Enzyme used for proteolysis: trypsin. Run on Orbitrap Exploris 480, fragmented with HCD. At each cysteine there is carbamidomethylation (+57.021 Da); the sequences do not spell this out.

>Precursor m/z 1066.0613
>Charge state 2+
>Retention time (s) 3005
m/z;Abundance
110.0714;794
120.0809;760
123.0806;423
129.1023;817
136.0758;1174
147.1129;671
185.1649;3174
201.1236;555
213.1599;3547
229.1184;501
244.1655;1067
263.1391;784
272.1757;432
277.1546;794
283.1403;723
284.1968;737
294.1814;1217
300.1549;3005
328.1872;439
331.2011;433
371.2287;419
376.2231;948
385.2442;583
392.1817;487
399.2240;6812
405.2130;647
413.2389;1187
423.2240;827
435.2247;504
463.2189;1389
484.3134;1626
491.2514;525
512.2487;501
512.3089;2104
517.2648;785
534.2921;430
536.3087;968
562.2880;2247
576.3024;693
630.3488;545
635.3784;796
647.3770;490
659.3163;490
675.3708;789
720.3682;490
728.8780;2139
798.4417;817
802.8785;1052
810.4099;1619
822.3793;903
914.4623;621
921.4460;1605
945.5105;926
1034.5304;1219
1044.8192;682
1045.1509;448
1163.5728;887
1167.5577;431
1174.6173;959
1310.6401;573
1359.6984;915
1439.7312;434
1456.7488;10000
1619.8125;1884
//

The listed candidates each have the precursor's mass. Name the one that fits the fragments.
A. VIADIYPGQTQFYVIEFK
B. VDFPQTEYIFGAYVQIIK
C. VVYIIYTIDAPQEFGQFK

VIADIYPGQTQFYVIEFK, listed as A.

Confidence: 0.99
Interpreted peaks: y1 (147.1129) | y2 (294.1814) | y3 (423.2240) | y4 (536.3087) | y5 (635.3784) | y6 (798.4417) | y7 (945.5105) | y9 (1174.6173) | y11 (1359.6984) | y12 (1456.7488) | y12++ (728.8780) | y13 (1619.8125) | y13++ (810.4099) | b2 (213.1599) | b3 (284.1968) | b4 (399.2240) | b5 (512.3089) | b6 (675.3708) | y1-H2O (129.1023) | y2-NH3 (277.1546) | y3-H2O (405.2130) | y12-NH3 (1439.7312) | y12-NH3++ (720.3682) | a2 (185.1649) | a4 (371.2287) | a5 (484.3134) | a6 (647.3770) | DI-CO internal (201.1236) | DI internal (229.1184) | YV internal (263.1391) | PGQ internal (283.1403) | IAD internal (300.1549) | YVI internal (376.2231) | DIY internal (392.1817) | IADI internal (413.2389) | ADIY internal (463.2189) | PGQTQ internal (512.2487) | PGQTQF internal (659.3163) | F immonium (120.0809) | Y immonium (136.0758)